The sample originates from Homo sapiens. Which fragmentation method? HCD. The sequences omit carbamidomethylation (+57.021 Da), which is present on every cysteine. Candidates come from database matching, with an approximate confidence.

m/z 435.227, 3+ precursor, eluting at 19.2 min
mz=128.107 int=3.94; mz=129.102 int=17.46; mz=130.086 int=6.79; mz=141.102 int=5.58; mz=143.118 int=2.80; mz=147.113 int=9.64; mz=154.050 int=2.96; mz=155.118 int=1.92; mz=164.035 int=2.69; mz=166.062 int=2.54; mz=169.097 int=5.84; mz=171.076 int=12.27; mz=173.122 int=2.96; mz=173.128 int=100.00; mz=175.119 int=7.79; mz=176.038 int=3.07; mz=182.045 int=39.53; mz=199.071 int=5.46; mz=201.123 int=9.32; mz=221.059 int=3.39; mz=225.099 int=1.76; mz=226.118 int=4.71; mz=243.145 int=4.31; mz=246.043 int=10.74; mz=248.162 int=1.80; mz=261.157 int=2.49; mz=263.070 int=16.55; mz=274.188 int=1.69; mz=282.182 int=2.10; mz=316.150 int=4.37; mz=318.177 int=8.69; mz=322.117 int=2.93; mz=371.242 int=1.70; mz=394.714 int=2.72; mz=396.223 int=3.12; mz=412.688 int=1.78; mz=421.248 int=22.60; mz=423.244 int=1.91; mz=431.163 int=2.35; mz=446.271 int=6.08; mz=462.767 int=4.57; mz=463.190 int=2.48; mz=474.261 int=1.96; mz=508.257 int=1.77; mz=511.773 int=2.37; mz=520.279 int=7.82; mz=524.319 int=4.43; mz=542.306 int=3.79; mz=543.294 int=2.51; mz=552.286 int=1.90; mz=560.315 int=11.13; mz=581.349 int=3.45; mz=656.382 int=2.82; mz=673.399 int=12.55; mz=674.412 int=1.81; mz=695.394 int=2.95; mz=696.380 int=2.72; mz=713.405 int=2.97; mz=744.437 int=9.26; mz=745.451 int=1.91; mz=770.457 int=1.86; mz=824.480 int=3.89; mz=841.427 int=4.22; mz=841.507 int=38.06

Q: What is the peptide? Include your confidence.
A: {"SIDM[Oxidation]PAINKGNK": 0.99}

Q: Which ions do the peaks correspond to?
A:
y1-H2O 129.102
y1-NH3 130.086
int PA-CO 141.102
y1 147.113
int PA 169.097
a2 173.128
b2 201.123
y2-H2O 243.145
y2 261.157
int DM[Oxidation] 263.070
int PAI 282.182
b3 316.150
y3 318.177
int PAIN 396.223
y8++ 421.248
int DM[Oxidation]PA 431.163
y4 446.271
b4 463.190
int PAINK 524.319
y5-NH3 543.294
y5 560.315
y6 673.399
y7 744.437

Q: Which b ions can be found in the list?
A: b2, b3 and b4.

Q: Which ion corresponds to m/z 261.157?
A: Peak m/z 261.157 -> y2: the last 2 residues (NK), charge 1+.

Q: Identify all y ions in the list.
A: y1, y2, y3, y4, y5, y6, y7 and y8.